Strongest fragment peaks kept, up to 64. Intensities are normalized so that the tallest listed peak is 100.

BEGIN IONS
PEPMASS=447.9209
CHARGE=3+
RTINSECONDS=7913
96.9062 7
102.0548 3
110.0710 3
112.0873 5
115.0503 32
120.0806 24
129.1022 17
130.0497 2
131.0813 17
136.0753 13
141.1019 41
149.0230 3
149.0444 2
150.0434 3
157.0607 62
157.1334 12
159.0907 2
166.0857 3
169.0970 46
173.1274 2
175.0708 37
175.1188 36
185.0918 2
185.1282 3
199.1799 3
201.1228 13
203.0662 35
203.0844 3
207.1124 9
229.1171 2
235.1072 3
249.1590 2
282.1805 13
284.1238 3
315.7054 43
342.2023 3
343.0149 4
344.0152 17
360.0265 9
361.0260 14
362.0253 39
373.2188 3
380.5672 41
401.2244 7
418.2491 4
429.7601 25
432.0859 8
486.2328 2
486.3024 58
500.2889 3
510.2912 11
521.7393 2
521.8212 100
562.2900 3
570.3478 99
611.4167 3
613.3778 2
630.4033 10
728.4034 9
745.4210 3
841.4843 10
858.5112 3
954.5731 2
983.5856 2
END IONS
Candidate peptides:
  SDPAILDLVSRR [secure, 99%]
Chemical formula: C57H100N18O19 | Precursor mass error: -0.3 ppm | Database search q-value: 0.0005 | Neutral mass: 1340.741 Da | Cleavage: one end was not made by the enzyme
Annotated peaks:
- 175.12: y1
- 418.25: y3
- 630.40: y5
- 315.71: y5++
- 373.22: y6++
- 858.51: y7
- 429.76: y7++
- 486.30: y8++
- 521.82: y9++
- 570.35: y10++
- 380.57: y10+++
- 203.07: b2
- 401.22: y3-NH3
- 500.29: y4-NH3
- 613.38: y5-NH3
- 728.40: y6-NH3
- 841.48: y7-NH3
- 954.57: y8-NH3
- 175.07: a2
- 141.10: int(PA-CO)
- 157.13: int(AI-CO)
- 169.10: int(PA)
- 185.13: int(AI)
- 201.12: int(LD-CO)
- 229.12: int(LD)
- 282.18: int(PAI)
- 284.12: int(DPA)
- 342.20: int(ILD)
- 510.29: int(PAILD)
- 112.09: imm R-NH3

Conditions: The sample was taken from Phormidium sp. OSCR. Experimental condition: material: cell pellet; treatment: 13C-bicarbonate (2% 13C); setting: stirred photobioreactor, 16:8 h light:dark. The enzyme used for digestion was trypsin. Peptides were fragmented with HCD and the spectra were recorded on Q Exactive.